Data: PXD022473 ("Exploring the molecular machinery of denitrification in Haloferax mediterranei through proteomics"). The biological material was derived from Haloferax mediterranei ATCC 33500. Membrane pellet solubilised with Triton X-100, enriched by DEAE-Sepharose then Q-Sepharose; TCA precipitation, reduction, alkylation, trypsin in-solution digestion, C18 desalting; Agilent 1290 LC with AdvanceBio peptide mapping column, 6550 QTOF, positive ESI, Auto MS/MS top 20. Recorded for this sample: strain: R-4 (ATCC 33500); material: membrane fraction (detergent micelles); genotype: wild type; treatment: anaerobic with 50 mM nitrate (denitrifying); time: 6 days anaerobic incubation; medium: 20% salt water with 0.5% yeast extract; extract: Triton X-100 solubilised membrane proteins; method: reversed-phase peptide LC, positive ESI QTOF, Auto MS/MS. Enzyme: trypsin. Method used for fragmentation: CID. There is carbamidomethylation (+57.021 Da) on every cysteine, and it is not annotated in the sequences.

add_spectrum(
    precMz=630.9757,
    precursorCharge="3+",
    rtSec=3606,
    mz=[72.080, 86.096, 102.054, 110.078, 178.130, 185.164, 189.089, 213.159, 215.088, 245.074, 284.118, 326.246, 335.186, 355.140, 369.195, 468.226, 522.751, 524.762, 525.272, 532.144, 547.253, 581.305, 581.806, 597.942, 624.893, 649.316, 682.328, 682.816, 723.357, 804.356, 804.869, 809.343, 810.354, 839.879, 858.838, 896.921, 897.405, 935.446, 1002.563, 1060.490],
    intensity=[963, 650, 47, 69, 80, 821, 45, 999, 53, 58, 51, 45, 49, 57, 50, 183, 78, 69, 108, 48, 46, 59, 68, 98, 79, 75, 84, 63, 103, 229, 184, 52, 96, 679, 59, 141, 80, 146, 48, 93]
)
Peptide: VLADEGFVHLTDSGDSTK
Estimated probability: 0.90
Mass error: +2.4 ppm
Cleavages seen: 6 of 17
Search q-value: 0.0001
Protein match: Nucleotide pyrophosphatase (HFX_1590, I3R4Y6)
Position in protein: 254-271
Taxon: Haloferax mediterranei
Observed mass: 1889.905 Da
Residues whose order the peaks leave open: V1-L2, D4-E5, G6-V8, H9-L10, T11-D12, S13-K18
Peak assignments:
imm. V: 72.08
imm. L/I: 86.10
imm. E: 102.05
a2+: 185.16
b2+: 213.16
DE internal: 245.07
b12++: 649.32
y13++: 682.33
y15++: 804.36
y8+: 810.35
y16++: 839.88
y10+: 1060.49